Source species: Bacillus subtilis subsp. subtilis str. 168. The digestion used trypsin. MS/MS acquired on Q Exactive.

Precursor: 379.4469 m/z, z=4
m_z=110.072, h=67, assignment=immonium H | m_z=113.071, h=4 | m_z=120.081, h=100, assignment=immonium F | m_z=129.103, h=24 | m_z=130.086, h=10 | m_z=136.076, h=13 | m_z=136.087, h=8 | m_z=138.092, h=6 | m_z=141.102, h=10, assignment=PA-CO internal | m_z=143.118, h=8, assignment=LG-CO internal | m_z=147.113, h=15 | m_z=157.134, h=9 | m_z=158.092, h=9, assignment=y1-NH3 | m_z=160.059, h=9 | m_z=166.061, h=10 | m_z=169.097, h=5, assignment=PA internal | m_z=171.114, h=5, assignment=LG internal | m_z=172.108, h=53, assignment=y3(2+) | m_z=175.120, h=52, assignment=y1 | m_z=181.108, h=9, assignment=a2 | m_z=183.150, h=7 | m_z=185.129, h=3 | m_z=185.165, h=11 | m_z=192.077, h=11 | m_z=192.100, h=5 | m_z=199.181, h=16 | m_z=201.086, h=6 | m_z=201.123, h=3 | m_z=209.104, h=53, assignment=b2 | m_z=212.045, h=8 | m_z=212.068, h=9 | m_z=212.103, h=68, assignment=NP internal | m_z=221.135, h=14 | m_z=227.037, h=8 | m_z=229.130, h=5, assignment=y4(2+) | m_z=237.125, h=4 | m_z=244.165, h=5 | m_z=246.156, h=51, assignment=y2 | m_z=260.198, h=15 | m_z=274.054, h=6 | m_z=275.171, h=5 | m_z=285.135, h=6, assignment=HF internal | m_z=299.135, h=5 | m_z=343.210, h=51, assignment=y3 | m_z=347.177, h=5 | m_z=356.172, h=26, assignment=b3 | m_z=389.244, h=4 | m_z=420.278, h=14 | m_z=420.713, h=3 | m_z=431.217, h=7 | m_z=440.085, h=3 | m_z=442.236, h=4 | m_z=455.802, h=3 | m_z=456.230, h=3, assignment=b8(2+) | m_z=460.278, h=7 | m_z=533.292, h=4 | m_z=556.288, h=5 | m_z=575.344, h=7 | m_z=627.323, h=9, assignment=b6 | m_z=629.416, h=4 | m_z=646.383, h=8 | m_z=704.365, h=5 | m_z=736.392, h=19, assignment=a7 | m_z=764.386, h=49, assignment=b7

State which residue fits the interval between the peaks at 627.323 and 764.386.
The gap comes to 137.063. The residue that fits is histidine (H), residue mass 137.059.

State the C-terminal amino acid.
Arginine (R)

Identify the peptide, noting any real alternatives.
AHFLGTHFFNPAR (99%)